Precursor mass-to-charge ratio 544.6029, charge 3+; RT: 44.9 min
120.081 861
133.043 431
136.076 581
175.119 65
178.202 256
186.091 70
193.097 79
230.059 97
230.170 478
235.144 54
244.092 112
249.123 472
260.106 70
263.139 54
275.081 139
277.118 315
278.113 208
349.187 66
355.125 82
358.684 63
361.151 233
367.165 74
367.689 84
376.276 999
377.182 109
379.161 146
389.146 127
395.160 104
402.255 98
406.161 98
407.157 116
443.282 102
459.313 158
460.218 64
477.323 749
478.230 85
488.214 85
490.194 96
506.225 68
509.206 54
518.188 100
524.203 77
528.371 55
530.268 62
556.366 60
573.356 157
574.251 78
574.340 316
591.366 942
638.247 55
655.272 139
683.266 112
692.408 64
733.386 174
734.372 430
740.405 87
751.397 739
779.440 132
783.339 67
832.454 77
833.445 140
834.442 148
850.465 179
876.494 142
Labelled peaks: 376.276: y1, 591.366: y3, 120.081: immonium F, 477.323: y2, 751.397: y4, 136.076: immonium Y, 230.170: whole tag, 249.123: a2, 133.043: immonium C(cam), 734.372: y4-NH3, 574.340: y3-NH3, 277.118: b2, 278.113: int GGY, 850.465: y5, 733.386: y4-H2O, 459.313: y2-H2O, 573.356: y3-H2O, 834.442: y5-NH3 13C, 833.445: y5-NH3, 275.081: int C[Carbamidomethyl]N, 655.272: a6, 407.157: int EGGY, 683.266: b6, 244.092: int EGG, 377.182: int GGYV, 406.161: b3, 367.689: y4-NH3²⁺, 832.454: y5-H2O, 260.106: int VC[Carbamidomethyl], 263.139: int YV, 235.144: int YV-CO
Call: FEEGGYVVC[Carbamidomethyl]NTK[TMT6plex]
Certainty: 0.99
Mods: carbamidomethylation on C9 and a TMT 6/10/11-plex tag on K12 | Theoretical neutral mass: 1630.7864 Da | Share of listed intensity explained: 76% | Bonds covered: 8 of 11 | Taxon: Mus musculus | Precursor neutral mass: 1630.787 Da | Order not fixed by the main ion series: F1-E2, G4-Y6

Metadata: Material from Mus musculus was analysed. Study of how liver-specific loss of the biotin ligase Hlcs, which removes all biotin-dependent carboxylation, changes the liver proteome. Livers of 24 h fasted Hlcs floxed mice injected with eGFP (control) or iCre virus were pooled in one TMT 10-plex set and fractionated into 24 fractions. Sample details: run type: fraction series; material: liver; genotype: Hlcs floxed; time: 24 h fasted; tmt mix: eGFP-injected control and iCre-injected Hlcs liver knockout; fraction: 24. Digested with trypsin. Tandem mass spectra were obtained on Orbitrap Fusion Lumos by means of HCD fragmentation.